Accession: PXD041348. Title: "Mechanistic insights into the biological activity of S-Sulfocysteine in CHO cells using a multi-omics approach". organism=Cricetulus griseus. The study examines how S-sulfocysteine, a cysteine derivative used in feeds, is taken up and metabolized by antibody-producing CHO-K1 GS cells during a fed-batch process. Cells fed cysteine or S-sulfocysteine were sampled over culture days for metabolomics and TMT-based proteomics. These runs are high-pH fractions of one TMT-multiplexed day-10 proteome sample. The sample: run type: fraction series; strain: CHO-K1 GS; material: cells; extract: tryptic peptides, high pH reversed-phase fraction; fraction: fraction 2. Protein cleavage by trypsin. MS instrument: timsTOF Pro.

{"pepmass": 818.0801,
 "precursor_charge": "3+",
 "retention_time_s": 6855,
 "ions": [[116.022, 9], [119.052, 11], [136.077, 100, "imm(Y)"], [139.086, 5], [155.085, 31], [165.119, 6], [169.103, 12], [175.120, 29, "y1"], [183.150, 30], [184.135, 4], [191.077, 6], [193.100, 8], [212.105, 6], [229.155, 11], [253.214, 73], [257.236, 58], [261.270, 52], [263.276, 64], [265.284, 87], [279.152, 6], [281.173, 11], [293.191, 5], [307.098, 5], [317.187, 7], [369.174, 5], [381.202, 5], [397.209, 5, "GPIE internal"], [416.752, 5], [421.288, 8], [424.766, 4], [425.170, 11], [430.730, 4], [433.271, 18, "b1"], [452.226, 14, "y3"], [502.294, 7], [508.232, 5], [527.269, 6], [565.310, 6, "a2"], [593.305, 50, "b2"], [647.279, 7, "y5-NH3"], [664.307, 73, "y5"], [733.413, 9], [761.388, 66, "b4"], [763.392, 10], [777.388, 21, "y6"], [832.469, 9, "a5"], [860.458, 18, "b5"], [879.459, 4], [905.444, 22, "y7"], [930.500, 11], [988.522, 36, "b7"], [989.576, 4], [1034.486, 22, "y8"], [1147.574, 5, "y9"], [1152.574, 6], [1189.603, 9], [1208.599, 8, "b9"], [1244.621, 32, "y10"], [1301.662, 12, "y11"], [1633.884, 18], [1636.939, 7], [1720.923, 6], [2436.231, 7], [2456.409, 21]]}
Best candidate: [TMTpro]-QC[Carbamidomethyl]PAVAGYGPIEQLPDYNR (99%)
Mods: a TMTpro tag on the N-terminus and carbamidomethylation on C2
Theoretical neutral mass: 2451.2177 Da
Cleavages seen: 14 of 18
Measured neutral mass: 2451.218 Da